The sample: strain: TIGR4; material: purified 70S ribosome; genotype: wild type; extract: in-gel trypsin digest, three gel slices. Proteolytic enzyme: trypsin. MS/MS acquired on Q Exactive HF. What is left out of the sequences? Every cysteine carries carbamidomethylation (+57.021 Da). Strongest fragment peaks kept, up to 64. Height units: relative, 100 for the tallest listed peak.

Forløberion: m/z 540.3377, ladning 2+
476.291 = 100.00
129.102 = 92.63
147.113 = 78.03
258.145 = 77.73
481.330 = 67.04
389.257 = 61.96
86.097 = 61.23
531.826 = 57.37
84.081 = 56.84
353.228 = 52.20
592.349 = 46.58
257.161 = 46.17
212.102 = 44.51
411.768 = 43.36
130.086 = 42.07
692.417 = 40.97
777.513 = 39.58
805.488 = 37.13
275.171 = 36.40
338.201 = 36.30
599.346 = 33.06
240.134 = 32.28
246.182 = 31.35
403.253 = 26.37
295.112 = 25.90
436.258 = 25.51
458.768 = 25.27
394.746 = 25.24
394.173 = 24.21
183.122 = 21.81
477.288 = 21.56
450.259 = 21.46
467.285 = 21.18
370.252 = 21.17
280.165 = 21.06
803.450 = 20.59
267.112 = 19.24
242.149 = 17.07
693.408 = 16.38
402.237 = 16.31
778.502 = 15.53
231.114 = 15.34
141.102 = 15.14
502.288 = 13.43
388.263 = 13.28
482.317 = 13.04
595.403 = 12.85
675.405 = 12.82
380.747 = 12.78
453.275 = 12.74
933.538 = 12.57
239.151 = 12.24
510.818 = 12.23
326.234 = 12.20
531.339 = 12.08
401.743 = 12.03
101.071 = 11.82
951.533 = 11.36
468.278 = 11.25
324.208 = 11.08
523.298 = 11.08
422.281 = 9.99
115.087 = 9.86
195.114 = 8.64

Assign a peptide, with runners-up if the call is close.
- [+26.0157]-RAVKPNLQK	probable, 85%
- anything else	outside chance, 15%

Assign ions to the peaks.
147.113 is y1 +K, 275.171 is y2 +Q, 502.288 is y4 +NL, 599.346 is y5 +P, 183.122 is b1 +[+26.0157]-R, 353.228 is b3 +AV, 481.330 is b4 +K, 692.417 is b6 +PN, 805.488 is b7 +L, 403.253 is b7^2, 467.285 is b8^2 +Q, 129.102 is y1-18, 130.086 is y1-17, 257.161 is y2-18, 258.145 is y2-17, 675.405 is b6-17, 338.201 is b6-17^2, 394.746 is b7-17^2, 458.768 is b8-17^2, 531.339 is precursor-18^2, 531.826 is precursor-17^2, 84.081 is imm(K-17), 86.097 is imm(L/I), 101.071 is imm(Q)